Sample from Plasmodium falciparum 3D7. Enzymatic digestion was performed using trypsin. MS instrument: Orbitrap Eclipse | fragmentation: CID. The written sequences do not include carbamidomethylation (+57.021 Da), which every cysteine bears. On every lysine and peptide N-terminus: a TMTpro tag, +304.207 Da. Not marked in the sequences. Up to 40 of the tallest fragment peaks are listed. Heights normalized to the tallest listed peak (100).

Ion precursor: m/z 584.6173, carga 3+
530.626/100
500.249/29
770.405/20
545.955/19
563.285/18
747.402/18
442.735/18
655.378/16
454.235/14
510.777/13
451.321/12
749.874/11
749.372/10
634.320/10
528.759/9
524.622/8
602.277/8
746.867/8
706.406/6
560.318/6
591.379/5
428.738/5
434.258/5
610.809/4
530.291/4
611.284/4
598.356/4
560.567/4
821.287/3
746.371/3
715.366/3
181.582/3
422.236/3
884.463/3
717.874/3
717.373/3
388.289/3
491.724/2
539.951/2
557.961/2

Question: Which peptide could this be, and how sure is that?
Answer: EMS(ph)IHDGM(ox)K (0.99)

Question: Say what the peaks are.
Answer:
- y5-CH4SO++, 422.236
- b1, 434.258
- b5-H3PO4++, 442.735
- y1, 451.321
- y5++, 454.235
- b5++, 491.724
- b6-H3PO4++, 500.249
- y6++, 510.777
- b7-H3PO4++, 528.759
- prec-CH4SO+++, 563.285
- y3-CH4SO, 591.379
- y2, 598.356
- b8-H3PO4++, 602.277
- y8-H3PO4++, 610.809
- b3-H3PO4, 634.320
- y3, 655.378
- y4-CH4SO, 706.406
- b4-H3PO4, 747.402
- y4, 770.405
- b5-H3PO4, 884.463

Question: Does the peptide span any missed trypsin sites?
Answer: Missed sites: 0.

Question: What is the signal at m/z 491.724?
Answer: For m/z 491.724, the assignment is b5++: the first 5 residues (EMSIH), charge 2+.